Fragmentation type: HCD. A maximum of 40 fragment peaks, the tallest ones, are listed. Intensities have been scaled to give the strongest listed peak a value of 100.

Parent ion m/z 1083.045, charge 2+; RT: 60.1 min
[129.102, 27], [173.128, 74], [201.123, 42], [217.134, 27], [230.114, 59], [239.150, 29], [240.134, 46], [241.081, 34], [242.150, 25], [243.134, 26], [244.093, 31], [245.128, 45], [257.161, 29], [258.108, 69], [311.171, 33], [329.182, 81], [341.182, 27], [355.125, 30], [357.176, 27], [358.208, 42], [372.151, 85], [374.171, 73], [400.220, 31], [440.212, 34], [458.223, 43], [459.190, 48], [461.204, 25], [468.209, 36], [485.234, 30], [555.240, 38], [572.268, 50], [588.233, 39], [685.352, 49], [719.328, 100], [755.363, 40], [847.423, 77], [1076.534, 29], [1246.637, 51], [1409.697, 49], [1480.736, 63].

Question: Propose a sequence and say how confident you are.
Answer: SLQENIAYGLTQKPTMEEI
P(correct): 0.99

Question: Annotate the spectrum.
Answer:
a2 173.128
b2 201.123
int. TQ 230.114
int. LQ 242.150
y2-H2O 243.134
int. EN 244.093
int. QK 257.161
int. QE 258.108
b3-H2O 311.171
b3 329.182
int. ENI 357.176
int. TQK 358.208
int. QEN 372.151
int. GLTQ 400.220
b4-H2O 440.212
b4 458.223
int. PTME 459.190
int. LQEN 485.234
b5-NH3 555.240
b5 572.268
int. PTMEE 588.233
b6 685.352
y6 719.328
y7 847.423
y9 1076.534
y11 1246.637
y12 1409.697
y13 1480.736

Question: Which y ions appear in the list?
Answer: y6, y7, y9, y11, y12 and y13.